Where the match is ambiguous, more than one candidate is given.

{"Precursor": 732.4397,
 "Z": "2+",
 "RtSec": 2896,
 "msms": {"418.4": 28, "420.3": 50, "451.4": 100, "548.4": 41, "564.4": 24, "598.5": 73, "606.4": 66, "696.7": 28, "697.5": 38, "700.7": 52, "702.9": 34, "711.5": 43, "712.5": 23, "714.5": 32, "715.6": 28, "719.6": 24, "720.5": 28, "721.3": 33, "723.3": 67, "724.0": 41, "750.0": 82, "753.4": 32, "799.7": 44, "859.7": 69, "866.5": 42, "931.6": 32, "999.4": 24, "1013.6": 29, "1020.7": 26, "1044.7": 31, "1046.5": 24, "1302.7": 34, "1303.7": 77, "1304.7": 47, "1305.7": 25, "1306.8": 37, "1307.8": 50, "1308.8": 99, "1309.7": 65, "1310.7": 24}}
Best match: [+304.2071]-DIGYIFK[+304.2071] (fairly high, 95%)
Formula: C58[13C]14H112N10[15N]4O17 | Monoisotopic mass: 1462.8681 Da | Cleavages seen: 5 of 6 | Taxon: Homo sapiens
Peak identities: b1 = 420.3 | y1 = 451.4 | y2 = 598.5 | y3 = 711.5 | y3 iso1 = 712.5 | p-H2O++ = 723.3 | b4 = 753.4 | b5 = 866.5 | y5 = 931.6 | b6 = 1013.6 | y6 = 1044.7

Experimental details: Derived from Homo sapiens. Experimental condition: strain: HEK293T; material: cultured cells; extract: AHA-labelled newly synthesized proteins, streptavidin enrichment. Enzyme: trypsin. How were the spectra acquired? On Orbitrap Fusion Lumos, using CID. Fragments were measured at unit resolution, so match them within 0.5 m/z.